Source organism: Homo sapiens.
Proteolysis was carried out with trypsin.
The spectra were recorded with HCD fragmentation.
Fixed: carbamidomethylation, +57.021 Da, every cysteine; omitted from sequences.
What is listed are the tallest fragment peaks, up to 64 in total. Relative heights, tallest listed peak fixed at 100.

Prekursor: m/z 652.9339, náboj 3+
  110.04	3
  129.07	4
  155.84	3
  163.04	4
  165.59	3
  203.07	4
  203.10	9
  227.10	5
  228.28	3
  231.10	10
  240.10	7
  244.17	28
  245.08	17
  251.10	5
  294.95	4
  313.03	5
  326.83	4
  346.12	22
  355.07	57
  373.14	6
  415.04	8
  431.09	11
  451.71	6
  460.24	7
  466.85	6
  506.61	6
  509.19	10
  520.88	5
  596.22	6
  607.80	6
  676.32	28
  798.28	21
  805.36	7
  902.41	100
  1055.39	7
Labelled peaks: [(244.17, "y2 +PK"), (460.24, "y4 +SE"), (676.32, "y6 +SE"), (805.36, "y7 +E"), (902.41, "y8 +P"), (451.71, "y8²⁺"), (231.10, "b2 +TE"), (346.12, "b3 +D"), (509.19, "b4 +Y"), (596.22, "b5 +S"), (798.28, "b7 +SD"), (1055.39, "b9 +EQ"), (203.10, "a2"), (203.07, "internal-SD"), (227.10, "internal-PE"), (245.08, "internal-ED"), (251.10, "internal-YS")]
Candidate: TEDYSSDEQPESESEPK (confidence 99%)
Mods: none
Precursor error: +2.2 ppm
Share of listed intensity explained: 67%
Backbone bonds with an ion: 10 of 16
Protein match: Disintegrin and metalloproteinase domain-containing protein 2 (ADAM2, Q99965)
Order taken from the database: T1-E2, S6-D7, E8-Q9, S12-E13, S14-E15, P16-K17